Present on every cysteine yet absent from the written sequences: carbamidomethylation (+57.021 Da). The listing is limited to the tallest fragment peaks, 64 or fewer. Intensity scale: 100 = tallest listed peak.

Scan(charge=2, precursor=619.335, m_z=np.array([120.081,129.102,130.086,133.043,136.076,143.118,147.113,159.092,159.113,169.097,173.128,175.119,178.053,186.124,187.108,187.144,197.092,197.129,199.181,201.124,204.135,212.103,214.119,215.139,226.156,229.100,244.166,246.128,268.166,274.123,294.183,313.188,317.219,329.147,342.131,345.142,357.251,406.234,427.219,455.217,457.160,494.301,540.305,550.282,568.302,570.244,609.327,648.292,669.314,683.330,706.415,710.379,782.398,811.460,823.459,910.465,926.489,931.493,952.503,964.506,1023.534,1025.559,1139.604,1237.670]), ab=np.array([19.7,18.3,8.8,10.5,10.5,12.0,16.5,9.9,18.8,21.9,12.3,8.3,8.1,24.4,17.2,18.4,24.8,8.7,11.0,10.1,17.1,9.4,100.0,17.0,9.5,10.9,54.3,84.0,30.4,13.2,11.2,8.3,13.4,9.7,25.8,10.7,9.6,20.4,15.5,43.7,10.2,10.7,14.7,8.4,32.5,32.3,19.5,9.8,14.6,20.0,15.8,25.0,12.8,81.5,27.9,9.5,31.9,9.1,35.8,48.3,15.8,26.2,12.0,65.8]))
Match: VSVELTN(deam)SLFK
Reliability: high, 99%
Runners-up: n/a
Modified residues: deamidation on N7 | Chemical formula: C56H92N12O19 | Calculated monoisotopic mass: 1236.6602 Da | Explained intensity: 27% | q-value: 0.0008 | Species: Mus musculus
Labelled peaks: y1 at 147.113, y2 at 294.183, y4 at 494.301, y5 at 609.327, y6 at 710.379, y7 at 823.459, y8 at 952.503, b2 at 187.108, y1-18 at 129.102, y1-17 at 130.086, b2-18 at 169.097, b3-18 at 268.166, b9-18 at 926.489, a2 at 159.113, prec at 1237.670, immonium F at 120.081

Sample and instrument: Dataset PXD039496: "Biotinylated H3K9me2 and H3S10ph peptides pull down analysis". This one is from Mus musculus. Conditions of this sample: strain: EGFP-SSC cell line; material: spermatogonial stem cell lysate; time: 48 h differentiation co-culture; extract: biotin-streptavidin peptide pull-down, on-bead digest. Digestion: trypsin. Data were collected on Orbitrap Fusion Lumos. Processing: isotope clusters collapsed and converted to charge 1; other peaks left as measured.